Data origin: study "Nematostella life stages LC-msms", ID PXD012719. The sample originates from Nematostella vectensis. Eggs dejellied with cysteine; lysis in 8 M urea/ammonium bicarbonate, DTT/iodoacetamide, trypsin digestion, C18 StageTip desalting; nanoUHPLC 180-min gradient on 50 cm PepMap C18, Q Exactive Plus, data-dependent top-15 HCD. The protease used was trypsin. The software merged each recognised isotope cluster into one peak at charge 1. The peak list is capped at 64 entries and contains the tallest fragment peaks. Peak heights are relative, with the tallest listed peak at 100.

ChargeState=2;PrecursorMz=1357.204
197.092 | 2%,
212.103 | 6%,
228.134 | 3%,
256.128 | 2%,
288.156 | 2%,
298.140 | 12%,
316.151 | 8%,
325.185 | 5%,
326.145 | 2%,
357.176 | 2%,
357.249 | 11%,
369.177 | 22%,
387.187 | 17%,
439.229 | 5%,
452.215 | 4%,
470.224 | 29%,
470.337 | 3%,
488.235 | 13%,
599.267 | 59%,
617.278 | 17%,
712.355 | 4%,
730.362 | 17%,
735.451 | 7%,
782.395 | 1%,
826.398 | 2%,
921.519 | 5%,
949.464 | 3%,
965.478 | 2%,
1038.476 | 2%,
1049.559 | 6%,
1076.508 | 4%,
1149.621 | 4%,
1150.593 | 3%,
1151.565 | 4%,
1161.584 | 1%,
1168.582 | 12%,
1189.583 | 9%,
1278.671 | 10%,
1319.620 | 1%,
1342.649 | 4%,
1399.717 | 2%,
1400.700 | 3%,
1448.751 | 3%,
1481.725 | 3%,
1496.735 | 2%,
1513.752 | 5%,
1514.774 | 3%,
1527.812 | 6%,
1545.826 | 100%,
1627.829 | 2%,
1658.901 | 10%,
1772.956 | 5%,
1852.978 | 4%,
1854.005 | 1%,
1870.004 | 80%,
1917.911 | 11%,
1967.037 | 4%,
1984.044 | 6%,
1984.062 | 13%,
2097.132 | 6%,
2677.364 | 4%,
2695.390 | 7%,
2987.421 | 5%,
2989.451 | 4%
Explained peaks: 197.092 = b2-H2O; 212.103 = int NP; 228.134 = int IN; 288.156 = a3; 298.140 = b3-H2O; 316.151 = b3; 325.185 = int INP; 326.145 = int NPN; 357.176 = int EIN; 357.249 = y3; 369.177 = b4-H2O; 387.187 = b4; 439.229 = int INPN; 470.224 = b5-H2O; 470.337 = y4; 488.235 = b5; 599.267 = b6-H2O; 617.278 = b6; 712.355 = b7-H2O; 730.362 = b7; 735.451 = y6; 826.398 = b8-H2O; 921.519 = y8; 1038.476 = b10-NH3; 1149.621 = y10; 1151.565 = b11-NH3; 1168.582 = b11; 1278.671 = y11; 1527.812 = y14-H2O; 1545.826 = y14; 1658.901 = y15; 1772.956 = y16; 1852.978 = y17-NH3; 1870.004 = y17; 1967.037 = y18-NH3; 1984.044 = y18; 2097.132 = y19
Ranking:
1. (ac)-TATATEINPNLPGIEVEGEHQLPIK [firm]
Backbone bonds with an ion: 15 of 24
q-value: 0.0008
Protein match: Aminoglycoside phosphotransferase domain-containing protein (NEMVEDRAFT_v1g233446, A7SPR3)
Neutral mass: 2712.393 Da
Residues whose order the peaks leave open: T1-T3, P12-I14, V16-E17, G18-E19, H20-Q21, P23-K25